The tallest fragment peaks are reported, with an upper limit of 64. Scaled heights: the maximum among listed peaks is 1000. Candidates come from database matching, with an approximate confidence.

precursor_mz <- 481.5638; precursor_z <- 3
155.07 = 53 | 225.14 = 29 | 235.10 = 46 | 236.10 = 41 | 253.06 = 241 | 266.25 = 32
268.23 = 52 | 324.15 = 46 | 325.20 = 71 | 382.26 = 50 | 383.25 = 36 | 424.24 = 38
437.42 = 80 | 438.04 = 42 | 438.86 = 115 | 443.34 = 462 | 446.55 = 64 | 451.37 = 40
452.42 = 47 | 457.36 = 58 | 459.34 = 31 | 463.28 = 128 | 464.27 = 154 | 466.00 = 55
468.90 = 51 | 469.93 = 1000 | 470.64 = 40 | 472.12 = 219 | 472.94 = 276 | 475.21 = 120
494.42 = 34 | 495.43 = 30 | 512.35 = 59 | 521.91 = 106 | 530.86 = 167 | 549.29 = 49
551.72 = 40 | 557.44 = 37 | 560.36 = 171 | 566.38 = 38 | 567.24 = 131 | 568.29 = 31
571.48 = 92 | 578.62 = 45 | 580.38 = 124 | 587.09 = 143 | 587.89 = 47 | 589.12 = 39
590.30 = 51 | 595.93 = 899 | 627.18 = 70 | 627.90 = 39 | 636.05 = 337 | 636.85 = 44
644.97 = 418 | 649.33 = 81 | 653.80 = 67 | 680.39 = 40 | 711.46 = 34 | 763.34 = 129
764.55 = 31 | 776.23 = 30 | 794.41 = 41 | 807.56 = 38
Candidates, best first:
1. DHANELNHEVEK(+8)	0.99
Modifications: a heavy SILAC label on K12
Elemental formula: C53[13C]6H91N17[15N]2O23
Calculated monoisotopic mass: 1441.6677 Da
Precursor mass error: +1.3 ppm
Intensity explained: 52%
Bond coverage: 11 of 11
From protein: Uncharacterized protein SAV0968 (SAV0968, Q99VC2)
Location: 104-115
Species: Staphylococcus aureus
Observed mass: 1441.670 Da
Peak labels: {"y(10)++": 595.93, "y(11)+++": 443.34, "b(11)++": 644.97, "b(11)-H2O++": 636.05, "b(2)": 253.06, "y(9)++": 560.36, "b(9)++": 530.86, "b(5)": 567.24, "y(6)": 763.34, "b(10)++": 580.38, "y(7)++": 438.86, "b(9)-H2O++": 521.91, "b(10)-H2O++": 571.48, "y(5)": 649.33, "y(4)": 512.35, "y(1)": 155.07, "y(6)++": 382.26, "b(3)": 324.15, "b(2)-H2O": 235.10, "b(4)": 438.04, "b(7)": 794.41, "b(6)": 680.39, "b(5) isotope": 568.29, "a(2)": 225.14}

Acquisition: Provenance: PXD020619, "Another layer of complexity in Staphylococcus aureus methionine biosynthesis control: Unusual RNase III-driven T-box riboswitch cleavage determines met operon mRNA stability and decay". The analysed material came from Staphylococcus aureus subsp. aureus str. Newman. Protein digestion was performed with trypsin. Fragmentation mode: CID. The fragment scans are low resolution (about ±0.5 m/z).